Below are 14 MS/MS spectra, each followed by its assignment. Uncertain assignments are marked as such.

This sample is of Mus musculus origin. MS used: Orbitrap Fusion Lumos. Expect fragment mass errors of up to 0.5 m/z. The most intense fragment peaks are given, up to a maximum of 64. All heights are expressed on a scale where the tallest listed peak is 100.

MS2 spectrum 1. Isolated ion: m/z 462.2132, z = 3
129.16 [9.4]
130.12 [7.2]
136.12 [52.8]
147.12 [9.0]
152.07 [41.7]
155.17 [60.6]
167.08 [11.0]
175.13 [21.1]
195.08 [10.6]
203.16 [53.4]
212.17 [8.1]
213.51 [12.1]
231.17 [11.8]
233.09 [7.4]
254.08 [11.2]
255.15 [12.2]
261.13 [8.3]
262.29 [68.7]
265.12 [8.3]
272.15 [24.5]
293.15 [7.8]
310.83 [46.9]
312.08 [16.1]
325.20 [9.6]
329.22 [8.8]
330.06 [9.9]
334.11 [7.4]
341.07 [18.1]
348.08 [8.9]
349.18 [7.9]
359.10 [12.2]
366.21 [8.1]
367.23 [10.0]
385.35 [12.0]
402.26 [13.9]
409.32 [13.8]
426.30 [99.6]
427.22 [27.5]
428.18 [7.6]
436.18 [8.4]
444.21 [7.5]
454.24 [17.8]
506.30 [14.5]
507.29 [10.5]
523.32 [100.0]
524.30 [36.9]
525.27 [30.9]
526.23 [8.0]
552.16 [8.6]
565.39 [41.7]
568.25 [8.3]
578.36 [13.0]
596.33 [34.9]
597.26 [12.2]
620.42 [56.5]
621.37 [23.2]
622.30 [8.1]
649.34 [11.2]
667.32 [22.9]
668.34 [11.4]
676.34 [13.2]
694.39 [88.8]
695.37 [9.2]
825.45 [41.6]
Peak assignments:
ion	m/z
y1	175.13
y2	272.15
y3	329.22
y4	426.30
y5	523.32
y5²⁺	262.29
y6	620.42
y6²⁺	310.83
b2	265.12
b5	552.16
b7	694.39
y2-NH3	255.15
y5-NH3	506.30
b2-H3PO4	167.08
b4-H3PO4	325.20
b5-H3PO4	454.24
b7-H3PO4	596.33
b8-H3PO4	667.32
y4 iso1	427.22
y5 iso1	524.30
b7-H3PO4 iso1	597.26
y6 iso1	621.37
b8-H3PO4 iso1	668.34
b7 iso1	695.37
Best match: S[+79.9663]PSAEAAAPPPGPR, probability 0.75; or SPS[+79.9663]AEAAAPPPGPR, probability 0.25
These differ only in where the modification sits.
From protein: G protein-regulated inducer of neurite outgrowth 1 (Gprin1, Q3UNH4)
Taxon: Mus musculus

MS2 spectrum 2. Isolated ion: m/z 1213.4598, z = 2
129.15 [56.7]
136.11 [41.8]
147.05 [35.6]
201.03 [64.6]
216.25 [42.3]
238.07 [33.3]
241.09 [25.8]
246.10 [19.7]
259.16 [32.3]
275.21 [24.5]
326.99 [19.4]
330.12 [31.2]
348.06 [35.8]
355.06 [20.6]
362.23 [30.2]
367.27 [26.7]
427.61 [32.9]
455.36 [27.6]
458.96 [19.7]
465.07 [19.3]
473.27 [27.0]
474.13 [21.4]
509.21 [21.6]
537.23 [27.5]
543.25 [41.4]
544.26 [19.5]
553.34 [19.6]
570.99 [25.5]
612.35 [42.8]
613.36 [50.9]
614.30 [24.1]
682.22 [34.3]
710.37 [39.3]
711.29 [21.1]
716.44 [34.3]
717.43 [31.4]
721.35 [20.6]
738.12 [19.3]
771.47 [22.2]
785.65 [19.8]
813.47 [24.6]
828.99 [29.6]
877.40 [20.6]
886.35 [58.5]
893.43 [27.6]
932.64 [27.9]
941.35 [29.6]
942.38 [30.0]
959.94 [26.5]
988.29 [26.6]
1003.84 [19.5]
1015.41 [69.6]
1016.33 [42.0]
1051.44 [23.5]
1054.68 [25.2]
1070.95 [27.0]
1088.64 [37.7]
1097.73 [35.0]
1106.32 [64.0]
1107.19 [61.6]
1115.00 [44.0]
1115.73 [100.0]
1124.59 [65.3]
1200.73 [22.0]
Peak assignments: no ion series assigned
Best match: not identified

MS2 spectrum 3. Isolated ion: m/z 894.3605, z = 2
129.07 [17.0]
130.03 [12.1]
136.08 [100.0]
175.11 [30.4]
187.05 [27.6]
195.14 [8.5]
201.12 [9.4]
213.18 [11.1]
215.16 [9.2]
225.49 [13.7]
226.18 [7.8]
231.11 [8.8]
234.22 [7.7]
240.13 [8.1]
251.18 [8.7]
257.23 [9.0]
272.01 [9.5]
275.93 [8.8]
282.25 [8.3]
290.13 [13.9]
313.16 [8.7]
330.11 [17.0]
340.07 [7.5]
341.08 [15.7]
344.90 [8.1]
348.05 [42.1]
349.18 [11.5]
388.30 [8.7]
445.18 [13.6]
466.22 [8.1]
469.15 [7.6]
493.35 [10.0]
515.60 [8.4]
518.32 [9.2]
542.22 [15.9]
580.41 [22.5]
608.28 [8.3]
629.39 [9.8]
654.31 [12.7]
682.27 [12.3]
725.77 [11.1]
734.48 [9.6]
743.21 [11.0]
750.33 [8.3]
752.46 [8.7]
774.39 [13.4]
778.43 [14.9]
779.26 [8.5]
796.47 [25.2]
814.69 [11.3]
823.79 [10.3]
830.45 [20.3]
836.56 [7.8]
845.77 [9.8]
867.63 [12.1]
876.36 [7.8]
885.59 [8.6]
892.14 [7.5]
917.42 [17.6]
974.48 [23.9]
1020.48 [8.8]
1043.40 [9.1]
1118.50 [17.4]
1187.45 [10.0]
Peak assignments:
ion	m/z
y1	175.11
y3	349.18
y5	493.35
y6	580.41
y8	830.45
y9	917.42
y10	974.48
y12	1118.50
b2	215.16
y13-H3PO4	1187.45
b8-H3PO4	629.39
precursor-H2O²⁺	885.59
immonium Y	136.08
Best match: TLSGSGS[+79.9663]GSGSSYSGSSSR, probability 0.45; or TLS[+79.9663]GSGSGSGSSYSGSSSR, probability 0.25; or TLSGS[+79.9663]GSGSGSSYSGSSSR, probability 0.20
These differ only in where the modification sits.
From protein: Zinc finger CCCH domain-containing protein 18 (Zc3h18, Q0P678)
Taxon: Mus musculus

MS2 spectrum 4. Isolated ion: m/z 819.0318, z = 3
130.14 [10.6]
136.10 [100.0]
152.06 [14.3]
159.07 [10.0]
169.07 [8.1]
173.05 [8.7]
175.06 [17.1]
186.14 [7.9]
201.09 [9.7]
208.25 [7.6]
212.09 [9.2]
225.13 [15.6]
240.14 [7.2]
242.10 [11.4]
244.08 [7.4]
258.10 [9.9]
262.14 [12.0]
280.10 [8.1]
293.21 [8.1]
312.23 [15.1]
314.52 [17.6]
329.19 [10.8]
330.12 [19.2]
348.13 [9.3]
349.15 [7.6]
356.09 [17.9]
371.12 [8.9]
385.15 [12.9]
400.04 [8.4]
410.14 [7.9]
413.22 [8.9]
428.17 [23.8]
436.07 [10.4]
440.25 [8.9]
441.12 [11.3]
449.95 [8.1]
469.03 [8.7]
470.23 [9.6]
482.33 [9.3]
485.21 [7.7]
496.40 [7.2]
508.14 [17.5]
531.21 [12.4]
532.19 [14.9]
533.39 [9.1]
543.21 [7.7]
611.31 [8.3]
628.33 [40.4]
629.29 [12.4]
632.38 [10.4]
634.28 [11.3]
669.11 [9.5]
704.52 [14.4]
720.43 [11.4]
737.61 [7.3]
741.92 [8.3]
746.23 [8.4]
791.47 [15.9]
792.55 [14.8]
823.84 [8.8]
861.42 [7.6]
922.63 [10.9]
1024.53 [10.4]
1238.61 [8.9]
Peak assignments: no ion series assigned
Best match: not identified

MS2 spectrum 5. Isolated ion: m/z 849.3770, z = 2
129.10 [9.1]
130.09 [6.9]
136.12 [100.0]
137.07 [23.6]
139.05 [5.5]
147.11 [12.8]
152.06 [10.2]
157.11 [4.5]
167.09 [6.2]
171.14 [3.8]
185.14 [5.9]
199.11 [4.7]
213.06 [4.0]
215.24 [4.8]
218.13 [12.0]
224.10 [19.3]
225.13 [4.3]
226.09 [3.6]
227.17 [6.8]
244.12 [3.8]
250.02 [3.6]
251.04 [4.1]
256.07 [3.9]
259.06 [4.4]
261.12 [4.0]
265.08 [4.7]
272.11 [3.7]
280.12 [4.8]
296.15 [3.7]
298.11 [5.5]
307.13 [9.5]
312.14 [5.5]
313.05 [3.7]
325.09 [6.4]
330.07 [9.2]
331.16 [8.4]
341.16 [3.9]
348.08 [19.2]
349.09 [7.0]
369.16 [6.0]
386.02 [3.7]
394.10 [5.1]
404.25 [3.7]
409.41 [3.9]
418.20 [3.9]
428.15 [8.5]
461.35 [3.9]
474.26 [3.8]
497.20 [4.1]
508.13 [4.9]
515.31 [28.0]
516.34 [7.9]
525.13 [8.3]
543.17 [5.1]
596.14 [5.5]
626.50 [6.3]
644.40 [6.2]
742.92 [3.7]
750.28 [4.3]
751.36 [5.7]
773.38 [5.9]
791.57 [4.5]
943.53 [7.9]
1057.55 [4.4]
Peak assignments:
ion	m/z
y1	147.11
y2	218.13
y4	418.20
y5	515.31
y6	644.40
y7	773.38
y9	943.53
y10	1057.55
b2	265.08
y1-H2O	129.10
b2-H3PO4	167.09
b3-H3PO4	224.10
b4-H3PO4	325.09
b6-H3PO4	543.17
y5 iso1	516.34
Best match: S[+79.9663]PGTSMNGLEEPSIAK, probability 0.75; or SPGTS[+79.9663]MNGLEEPSIAK, probability 0.15; or SPGT[+79.9663]SMNGLEEPSIAK, probability 0.10
These differ only in where the modification sits.
From protein: [F-actin]-monooxygenase MICAL3 (Mical3, Q8CJ19)
Taxon: Mus musculus

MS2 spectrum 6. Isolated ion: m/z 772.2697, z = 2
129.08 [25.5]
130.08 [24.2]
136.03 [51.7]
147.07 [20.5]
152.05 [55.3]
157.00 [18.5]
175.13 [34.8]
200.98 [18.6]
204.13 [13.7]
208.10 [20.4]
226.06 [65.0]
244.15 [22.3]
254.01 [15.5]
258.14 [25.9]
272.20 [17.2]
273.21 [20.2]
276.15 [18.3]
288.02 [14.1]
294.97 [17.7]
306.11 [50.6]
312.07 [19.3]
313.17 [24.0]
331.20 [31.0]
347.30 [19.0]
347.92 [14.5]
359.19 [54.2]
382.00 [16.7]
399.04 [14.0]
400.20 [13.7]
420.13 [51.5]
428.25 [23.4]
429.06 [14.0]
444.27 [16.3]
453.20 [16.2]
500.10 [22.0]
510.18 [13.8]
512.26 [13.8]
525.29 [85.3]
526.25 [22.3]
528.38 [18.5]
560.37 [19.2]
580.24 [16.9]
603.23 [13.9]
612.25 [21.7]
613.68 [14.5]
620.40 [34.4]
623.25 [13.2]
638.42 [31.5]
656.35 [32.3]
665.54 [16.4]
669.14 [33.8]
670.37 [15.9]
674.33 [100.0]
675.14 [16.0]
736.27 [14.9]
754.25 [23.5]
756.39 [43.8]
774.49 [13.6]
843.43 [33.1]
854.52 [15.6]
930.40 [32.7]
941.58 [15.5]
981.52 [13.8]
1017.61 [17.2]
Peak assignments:
ion	m/z
y1	175.13
y3	359.19
y5	623.25
y8	854.52
y9	941.58
b6	603.23
y4-H3PO4	428.25
y5-H3PO4	525.29
y6-H3PO4	612.25
y8-H3PO4	756.39
y9-H3PO4	843.43
y10-H3PO4	930.40
y11-H3PO4	1017.61
b2-H3PO4	157.00
b4-H3PO4	331.20
b9-H3PO4	736.27
b3-H3PO4 or y2-H2O	244.15
Best match: SS[+79.9663]SSSSSSGSPS[+79.9663]PSR, probability 0.60; or S[+79.9663]SSSSSSSGSPS[+79.9663]PSR, probability 0.25; or SSS[+79.9663]SSSSSGSPS[+79.9663]PSR, probability 0.10
These differ only in where the modification sits.
From protein: RNA-binding protein with serine-rich domain 1 (Rnps1, Q99M28)
Taxon: Mus musculus

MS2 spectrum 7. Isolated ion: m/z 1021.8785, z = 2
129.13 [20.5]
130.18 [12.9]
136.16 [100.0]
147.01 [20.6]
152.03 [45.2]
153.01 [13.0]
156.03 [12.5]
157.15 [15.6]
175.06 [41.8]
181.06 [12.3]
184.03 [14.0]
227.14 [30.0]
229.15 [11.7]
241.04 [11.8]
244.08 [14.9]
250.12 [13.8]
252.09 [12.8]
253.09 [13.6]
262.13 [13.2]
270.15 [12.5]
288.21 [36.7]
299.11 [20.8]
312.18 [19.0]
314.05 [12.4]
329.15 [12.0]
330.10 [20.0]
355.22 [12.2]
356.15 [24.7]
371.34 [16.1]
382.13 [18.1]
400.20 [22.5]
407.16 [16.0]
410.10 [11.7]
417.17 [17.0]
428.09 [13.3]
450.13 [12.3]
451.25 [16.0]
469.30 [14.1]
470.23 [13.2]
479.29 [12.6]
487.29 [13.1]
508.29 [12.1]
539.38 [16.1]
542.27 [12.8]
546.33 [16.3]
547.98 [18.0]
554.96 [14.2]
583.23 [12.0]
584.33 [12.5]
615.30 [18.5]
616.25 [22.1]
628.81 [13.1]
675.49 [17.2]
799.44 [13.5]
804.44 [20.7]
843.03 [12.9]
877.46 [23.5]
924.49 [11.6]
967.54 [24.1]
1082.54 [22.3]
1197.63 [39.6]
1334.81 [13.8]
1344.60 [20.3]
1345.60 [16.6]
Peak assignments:
ion	m/z
y1	175.06
y2	288.21
y3	417.17
y4	546.33
y5	675.49
y6	804.44
y7	967.54
y8	1082.54
y9	1197.63
y10	1344.60
y1-H2O	157.15
b3-H3PO4	184.03
b4-H3PO4	299.11
b5-H3PO4	400.20
b6-H3PO4	487.29
immonium Y	136.16
y10 iso1	1345.60
Best match: GS[+79.9663]GDTSNFDDYEEEEIR, probability 0.40; or GSGDT[+79.9663]SNFDDYEEEEIR, probability 0.35; or GSGDTS[+79.9663]NFDDYEEEEIR, probability 0.20
These differ only in where the modification sits.
From protein: cAMP-dependent protein kinase catalytic subunit beta (Prkacb, P68181)
Taxon: Mus musculus

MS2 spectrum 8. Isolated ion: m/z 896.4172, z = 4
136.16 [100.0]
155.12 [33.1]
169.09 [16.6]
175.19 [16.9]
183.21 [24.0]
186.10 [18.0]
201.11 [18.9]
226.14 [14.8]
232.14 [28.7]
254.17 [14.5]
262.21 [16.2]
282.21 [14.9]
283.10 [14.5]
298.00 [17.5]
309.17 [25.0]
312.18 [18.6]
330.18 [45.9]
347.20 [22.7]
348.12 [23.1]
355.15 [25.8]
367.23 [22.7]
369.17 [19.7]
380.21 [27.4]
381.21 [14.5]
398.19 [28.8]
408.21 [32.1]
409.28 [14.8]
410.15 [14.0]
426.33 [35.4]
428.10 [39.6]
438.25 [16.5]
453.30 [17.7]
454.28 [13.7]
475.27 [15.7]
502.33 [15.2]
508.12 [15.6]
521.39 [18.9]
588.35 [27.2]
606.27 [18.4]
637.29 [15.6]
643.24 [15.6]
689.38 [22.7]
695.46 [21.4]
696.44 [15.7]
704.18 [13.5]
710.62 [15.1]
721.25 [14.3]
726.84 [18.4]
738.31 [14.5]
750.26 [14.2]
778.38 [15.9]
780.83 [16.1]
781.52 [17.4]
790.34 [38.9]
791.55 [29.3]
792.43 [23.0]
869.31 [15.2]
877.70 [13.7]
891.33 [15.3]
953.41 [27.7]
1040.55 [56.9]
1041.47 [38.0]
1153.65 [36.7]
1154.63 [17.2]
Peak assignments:
ion	m/z
y1	175.19
y2	232.14
y3	347.20
y4	475.27
y5	588.35
y6	689.38
y7	790.34
y9	1040.55
y10	1153.65
b4	453.30
y3-NH3	330.18
b2-H3PO4	183.21
b4-H3PO4	355.15
b5-H3PO4	426.33
y8 or b19-H2O²⁺	953.41
immonium Y	136.16
y9 iso1	1041.47
y10 iso1	1154.63
Best match: S[+79.9663]LDGAPIGVVDQS[+79.9663]PPGEGSVPGPGVISYTTIQDGR, probability 0.70; or S[+79.9663]LDGAPIGVVDQSPPGEGS[+79.9663]VPGPGVISYTTIQDGR, probability 0.15; or SLDGAPIGVVDQS[+79.9663]PPGEGS[+79.9663]VPGPGVISYTTIQDGR, probability 0.15
These differ only in where the modification sits.
From protein: Band 4.1-like protein 2 (Epb41l2, O70318)
Taxon: Mus musculus

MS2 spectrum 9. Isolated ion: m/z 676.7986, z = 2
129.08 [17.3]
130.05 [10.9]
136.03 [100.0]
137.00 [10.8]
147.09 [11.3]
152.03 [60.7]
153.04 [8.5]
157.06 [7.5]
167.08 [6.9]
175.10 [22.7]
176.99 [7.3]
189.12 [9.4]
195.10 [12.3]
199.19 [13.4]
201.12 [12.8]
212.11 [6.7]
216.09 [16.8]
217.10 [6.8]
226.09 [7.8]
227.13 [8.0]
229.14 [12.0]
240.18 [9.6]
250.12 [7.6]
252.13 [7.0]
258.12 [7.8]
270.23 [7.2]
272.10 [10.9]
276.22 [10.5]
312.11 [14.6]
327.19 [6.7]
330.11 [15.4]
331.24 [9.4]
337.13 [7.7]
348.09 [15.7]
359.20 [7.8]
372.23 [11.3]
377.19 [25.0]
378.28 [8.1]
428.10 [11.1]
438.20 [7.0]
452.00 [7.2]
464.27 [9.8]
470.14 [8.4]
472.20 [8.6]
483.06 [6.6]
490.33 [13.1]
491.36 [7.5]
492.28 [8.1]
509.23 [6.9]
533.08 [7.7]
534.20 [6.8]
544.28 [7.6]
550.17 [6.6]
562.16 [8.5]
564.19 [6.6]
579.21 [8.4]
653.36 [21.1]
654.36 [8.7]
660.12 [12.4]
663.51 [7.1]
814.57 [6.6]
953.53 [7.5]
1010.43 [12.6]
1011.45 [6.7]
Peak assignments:
ion	m/z
y1	175.10
y2	276.22
y3	377.19
y4	490.33
y5	653.36
y5²⁺	327.19
y7	953.53
y8	1010.43
b2	229.14
y1-H2O	157.06
y2-H2O	258.12
y3-H2O	359.20
y4-H2O	472.20
b2-NH3	212.11
a2	201.12
a4	372.23
immonium Y	136.03
y3 iso1	378.28
y5 iso1	654.36
y8 iso1	1011.45
Best match: LDNGGY[+79.9663]YITTR, probability 0.95
Elemental formula: C56H86N15O22P
Precursor error: +1.3 ppm

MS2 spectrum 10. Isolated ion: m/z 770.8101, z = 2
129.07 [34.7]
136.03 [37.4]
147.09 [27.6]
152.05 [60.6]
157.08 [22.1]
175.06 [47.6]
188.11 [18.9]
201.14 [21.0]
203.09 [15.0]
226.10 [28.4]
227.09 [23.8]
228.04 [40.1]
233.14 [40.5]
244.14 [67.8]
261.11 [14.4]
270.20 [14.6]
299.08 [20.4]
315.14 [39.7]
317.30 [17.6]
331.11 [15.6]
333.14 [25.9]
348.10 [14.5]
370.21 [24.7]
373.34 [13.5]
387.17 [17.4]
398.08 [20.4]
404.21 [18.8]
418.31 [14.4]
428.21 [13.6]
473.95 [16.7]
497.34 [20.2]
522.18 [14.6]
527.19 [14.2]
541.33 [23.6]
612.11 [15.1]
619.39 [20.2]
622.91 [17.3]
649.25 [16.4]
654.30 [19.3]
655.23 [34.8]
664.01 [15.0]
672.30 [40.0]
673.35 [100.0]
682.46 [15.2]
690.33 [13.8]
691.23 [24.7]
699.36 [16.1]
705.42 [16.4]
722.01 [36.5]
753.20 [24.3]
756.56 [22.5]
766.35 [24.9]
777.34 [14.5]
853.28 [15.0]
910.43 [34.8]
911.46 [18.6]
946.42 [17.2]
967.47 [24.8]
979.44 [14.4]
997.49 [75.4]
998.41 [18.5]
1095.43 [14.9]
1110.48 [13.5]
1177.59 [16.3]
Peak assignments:
ion	m/z
y6	690.33
y7	777.34
y11	1095.43
b4	333.14
y2-H3PO4	244.14
y3-H3PO4	331.11
y8-H3PO4	766.35
y9-H3PO4	853.28
y10-H3PO4	910.43
y11-H3PO4	997.49
y12-H3PO4	1110.48
b3-H2O	228.04
b4-H2O	315.14
b5-H2O	428.21
a2	147.09
b2-H2O or y1-H2O	157.08
y1 or b2	175.06
a5 or y4-H3PO4	418.31
precursor-H3PO4²⁺	722.01
y10-H3PO4 iso1	911.46
y11-H3PO4 iso1	998.41
Best match: SSASLSGSSSSSSSS[+79.9663]R, probability 0.55; or SSASLSGSSSSSSS[+79.9663]SR, probability 0.20; or SSASLSGSSSSSS[+79.9663]SSR, probability 0.15
These differ only in where the modification sits.
From protein: Serine/arginine repetitive matrix protein 1 (Srrm1, Q52KI8)
Taxon: Mus musculus

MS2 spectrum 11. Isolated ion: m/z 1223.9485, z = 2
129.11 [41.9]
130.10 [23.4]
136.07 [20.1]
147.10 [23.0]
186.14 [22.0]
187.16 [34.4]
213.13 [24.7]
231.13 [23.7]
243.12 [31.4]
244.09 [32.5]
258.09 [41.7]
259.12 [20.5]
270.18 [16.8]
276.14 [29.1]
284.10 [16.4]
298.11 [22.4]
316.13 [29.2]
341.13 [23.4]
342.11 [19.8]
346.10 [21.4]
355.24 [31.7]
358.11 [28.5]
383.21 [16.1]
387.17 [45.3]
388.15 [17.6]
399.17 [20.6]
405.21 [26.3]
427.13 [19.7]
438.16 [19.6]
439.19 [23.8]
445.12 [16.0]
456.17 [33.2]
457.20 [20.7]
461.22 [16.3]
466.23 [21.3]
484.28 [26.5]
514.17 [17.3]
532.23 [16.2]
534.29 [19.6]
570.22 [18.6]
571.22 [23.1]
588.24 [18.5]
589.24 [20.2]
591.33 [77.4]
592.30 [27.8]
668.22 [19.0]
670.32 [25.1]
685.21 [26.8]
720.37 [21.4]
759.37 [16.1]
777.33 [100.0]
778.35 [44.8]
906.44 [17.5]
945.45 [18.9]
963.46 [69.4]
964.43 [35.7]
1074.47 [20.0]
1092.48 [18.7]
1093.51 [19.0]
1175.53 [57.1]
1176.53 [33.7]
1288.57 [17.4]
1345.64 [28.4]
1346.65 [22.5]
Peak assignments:
ion	m/z
y1	147.10
y2	276.14
y3	405.21
y4	534.29
y5	591.33
y6	720.37
y7	777.33
y8	906.44
y9	963.46
y10	1092.48
b3	243.12
b4	358.11
b6	588.24
y1-H2O	129.11
y3-H2O	387.17
y7-H2O	759.37
y9-H2O	945.45
y10-H2O	1074.47
y12-H3PO4	1288.57
y13-H3PO4	1345.64
b4-NH3	341.13
b5-NH3	456.17
b6-H2O	570.22
b6-NH3	571.22
b7-H2O	685.21
a5	445.12
y5 iso1	592.30
y7 iso1	778.35
y9 iso1	964.43
y13-H3PO4 iso1	1346.65
Best match: GGQDDDDAETGLT[+79.9663]EGEGEGEEEK, probability 0.90; or GGQDDDDAET[+79.9663]GLTEGEGEGEEEK, probability 0.10
These differ only in where the modification sits.
Elemental formula: C91H140N25O52P
Precursor error: +0.3 ppm
From protein: Synaptotagmin-2 (Syt2, P46097)
Taxon: Mus musculus

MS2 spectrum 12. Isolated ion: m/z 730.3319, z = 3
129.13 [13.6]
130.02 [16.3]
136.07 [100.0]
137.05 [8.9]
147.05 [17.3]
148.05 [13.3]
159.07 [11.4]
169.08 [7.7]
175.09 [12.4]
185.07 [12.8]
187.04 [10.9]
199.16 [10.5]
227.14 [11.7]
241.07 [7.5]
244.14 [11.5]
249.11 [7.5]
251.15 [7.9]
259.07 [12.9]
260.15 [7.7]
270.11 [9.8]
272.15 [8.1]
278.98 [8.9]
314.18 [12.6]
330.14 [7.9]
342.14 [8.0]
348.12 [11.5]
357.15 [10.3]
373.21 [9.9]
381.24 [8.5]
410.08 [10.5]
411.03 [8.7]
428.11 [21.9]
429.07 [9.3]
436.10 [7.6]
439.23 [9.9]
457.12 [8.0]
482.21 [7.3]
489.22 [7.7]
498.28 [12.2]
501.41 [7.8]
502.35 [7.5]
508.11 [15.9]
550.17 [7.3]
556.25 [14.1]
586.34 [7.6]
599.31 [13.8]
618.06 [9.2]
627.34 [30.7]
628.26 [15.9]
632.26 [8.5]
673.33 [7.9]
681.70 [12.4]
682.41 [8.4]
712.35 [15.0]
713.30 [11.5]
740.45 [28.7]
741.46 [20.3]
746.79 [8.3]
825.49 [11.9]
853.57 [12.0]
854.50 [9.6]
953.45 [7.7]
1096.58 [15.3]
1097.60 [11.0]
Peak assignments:
ion	m/z
y1	148.05
y3	348.12
b3	357.15
b4	428.11
b5	556.25
b6	627.34
b6²⁺	314.18
b7	740.45
b8	853.57
b10	1096.58
y1-H2O	130.02
y2-H2O	259.07
y3-H2O	330.14
b9-H2O²⁺	482.21
a1	129.13
a6	599.31
a8	825.49
immonium Y	136.07
b6 iso1	628.26
b10 iso1	1097.60
Best match: RAEAQALLQDYVS[+79.9663]TQSAEE, probability 0.45; or RAEAQALLQDYVST[+79.9663]QSAEE, probability 0.30; or RAEAQALLQDYVSTQS[+79.9663]AEE, probability 0.20
These differ only in where the modification sits.
From protein: Alanyl-tRNA editing protein Aarsd1 (Aarsd1, Q3THG9)
Taxon: Mus musculus

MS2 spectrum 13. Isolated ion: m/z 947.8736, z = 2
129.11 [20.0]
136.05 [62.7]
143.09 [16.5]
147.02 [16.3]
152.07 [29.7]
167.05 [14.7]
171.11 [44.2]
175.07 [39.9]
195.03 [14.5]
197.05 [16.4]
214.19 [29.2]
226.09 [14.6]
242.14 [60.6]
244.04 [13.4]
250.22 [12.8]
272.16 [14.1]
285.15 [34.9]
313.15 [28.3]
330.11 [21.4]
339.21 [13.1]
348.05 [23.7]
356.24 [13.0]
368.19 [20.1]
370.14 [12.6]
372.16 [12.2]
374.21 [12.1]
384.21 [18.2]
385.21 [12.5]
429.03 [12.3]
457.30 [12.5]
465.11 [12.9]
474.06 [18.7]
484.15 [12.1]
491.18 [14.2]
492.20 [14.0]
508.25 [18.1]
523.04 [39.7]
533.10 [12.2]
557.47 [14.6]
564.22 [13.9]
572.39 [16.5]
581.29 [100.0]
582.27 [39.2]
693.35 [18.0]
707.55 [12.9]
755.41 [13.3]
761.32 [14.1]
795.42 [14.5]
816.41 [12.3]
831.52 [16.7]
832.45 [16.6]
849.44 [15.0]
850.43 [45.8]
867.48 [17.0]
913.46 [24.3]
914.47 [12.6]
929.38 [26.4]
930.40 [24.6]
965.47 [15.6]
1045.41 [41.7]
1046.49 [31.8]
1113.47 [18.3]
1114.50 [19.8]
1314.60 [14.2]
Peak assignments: no ion series assigned
Best match: unassigned

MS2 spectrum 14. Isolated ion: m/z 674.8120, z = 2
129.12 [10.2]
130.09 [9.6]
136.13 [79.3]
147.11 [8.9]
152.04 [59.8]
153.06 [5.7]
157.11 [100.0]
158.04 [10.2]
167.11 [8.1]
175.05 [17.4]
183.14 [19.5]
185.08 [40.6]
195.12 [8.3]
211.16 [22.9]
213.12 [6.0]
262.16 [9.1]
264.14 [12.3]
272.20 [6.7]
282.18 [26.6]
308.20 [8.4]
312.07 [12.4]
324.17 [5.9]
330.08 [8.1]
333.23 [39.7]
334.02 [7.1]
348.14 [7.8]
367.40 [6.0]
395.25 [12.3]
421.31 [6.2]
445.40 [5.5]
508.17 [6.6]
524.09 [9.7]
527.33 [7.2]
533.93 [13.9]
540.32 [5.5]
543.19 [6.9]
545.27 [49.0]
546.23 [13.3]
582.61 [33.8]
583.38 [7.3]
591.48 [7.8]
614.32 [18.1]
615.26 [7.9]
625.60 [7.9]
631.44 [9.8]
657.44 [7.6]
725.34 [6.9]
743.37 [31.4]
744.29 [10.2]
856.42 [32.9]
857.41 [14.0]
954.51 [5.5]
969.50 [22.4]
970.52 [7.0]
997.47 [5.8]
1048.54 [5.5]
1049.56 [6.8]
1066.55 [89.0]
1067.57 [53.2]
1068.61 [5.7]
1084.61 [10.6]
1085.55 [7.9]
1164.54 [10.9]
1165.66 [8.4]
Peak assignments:
ion	m/z
y1	175.05
y2	262.16
y3	333.23
y5	545.27
y7²⁺	421.31
y8	954.51
y10	1164.54
y11²⁺	631.44
b2	185.08
b3	282.18
b4	395.25
y5-H2O	527.33
y6-H3PO4	614.32
y7-H3PO4	743.37
y8-H3PO4	856.42
y9-H3PO4	969.50
y9-H2O	1049.56
y10-H3PO4	1066.55
y10-H3PO4²⁺	533.93
b2-H2O	167.11
b3-H2O	264.14
a2	157.11
y11-H3PO4²⁺ or y10²⁺	582.61
y5 iso1	546.23
y6-H3PO4 iso1	615.26
y7-H3PO4 iso1	744.29
y8-H3PO4 iso1	857.41
y9-H3PO4 iso1	970.52
y10 iso1	1165.66
Best match: SPPLLES[+79.9663]PDASR, probability 0.99
Elemental formula: C54H90N15O23P
Precursor error: +1.7 ppm
From protein: Sorting nexin-17 (Snx17, Q8BVL3)
Taxon: Mus musculus